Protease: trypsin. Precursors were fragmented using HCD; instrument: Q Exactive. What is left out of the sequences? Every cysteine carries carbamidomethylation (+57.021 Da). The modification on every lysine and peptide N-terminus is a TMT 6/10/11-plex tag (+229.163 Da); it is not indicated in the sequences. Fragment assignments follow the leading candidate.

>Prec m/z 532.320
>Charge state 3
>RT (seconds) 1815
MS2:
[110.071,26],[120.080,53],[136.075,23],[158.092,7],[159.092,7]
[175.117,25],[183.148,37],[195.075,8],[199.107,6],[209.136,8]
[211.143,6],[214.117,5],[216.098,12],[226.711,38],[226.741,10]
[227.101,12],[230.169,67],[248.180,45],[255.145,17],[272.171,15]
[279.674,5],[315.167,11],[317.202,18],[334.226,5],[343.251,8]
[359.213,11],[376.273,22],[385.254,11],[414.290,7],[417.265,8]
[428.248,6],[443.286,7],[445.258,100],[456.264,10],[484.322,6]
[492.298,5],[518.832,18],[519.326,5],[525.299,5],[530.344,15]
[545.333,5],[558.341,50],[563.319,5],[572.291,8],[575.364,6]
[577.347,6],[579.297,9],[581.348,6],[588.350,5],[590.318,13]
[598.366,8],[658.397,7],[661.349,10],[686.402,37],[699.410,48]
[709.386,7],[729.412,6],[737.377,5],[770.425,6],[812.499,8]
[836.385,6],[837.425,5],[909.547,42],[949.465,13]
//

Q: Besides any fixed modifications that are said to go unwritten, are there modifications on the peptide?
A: The answer is no.

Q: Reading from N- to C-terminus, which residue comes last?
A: Arginine, R.

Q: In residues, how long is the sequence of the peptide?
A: 12 residues long.

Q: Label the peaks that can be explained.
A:
- 445.258: b2
- 230.169: intact tag
- 558.341: b3
- 699.410: y6
- 909.547: y8
- 686.402: b4
- 183.148: PI-CO internal
- 175.117: y1
- 317.202: b1
- 255.145: y2-NH3
- 530.344: a3
- 272.171: y2
- 216.098: TN internal
- 385.254: y3
- 315.167: TNV internal
- 417.265: a2
- 598.366: y5
- 812.499: y7
- 658.397: a4
- 158.092: y1-NH3
- 211.143: PI internal
- 484.322: y4
- 428.248: ITNV internal
- 214.117: NV internal
- 525.299: PITNV internal

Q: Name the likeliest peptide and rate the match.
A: {"SQLQPITNVLPR": 0.99}